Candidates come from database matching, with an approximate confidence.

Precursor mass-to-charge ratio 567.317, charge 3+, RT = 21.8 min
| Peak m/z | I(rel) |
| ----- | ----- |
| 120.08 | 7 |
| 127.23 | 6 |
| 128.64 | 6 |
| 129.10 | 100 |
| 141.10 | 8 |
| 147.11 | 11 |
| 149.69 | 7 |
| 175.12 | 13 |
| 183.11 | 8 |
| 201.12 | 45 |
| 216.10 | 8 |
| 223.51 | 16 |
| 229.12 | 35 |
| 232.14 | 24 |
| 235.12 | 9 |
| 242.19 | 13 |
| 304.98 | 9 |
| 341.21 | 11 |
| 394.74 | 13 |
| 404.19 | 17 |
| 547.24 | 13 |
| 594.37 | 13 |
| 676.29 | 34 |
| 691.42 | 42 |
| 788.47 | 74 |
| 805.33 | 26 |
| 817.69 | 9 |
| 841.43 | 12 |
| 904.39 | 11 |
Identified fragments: [(129.10, "y1-H2O"), (788.47, "y7"), (691.42, "y6"), (242.19, "b2"), (594.37, "y5"), (394.74, "y7^2"), (841.43, "b8"), (147.11, "y1")]
Suggested sequence: KLPASESQAPPPRPPK
Conf.: good
Modifications: none; Chemical formula: C76H126N22O22; Theoretical neutral mass: 1698.9417 Da; Protein's organism: Mus musculus; Observed mass: 1698.929 Da; Order not fixed by the main ion series: K1-L2, P3-Q8, P12-P15

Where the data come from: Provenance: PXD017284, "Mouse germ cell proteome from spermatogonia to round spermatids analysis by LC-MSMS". The sample was sourced from Mus musculus. The sample: material: male germ cells; fraction: fraction 5. The proteins had been digested by trypsin. Precursors were fragmented using HCD; instrument: Q Exactive HF.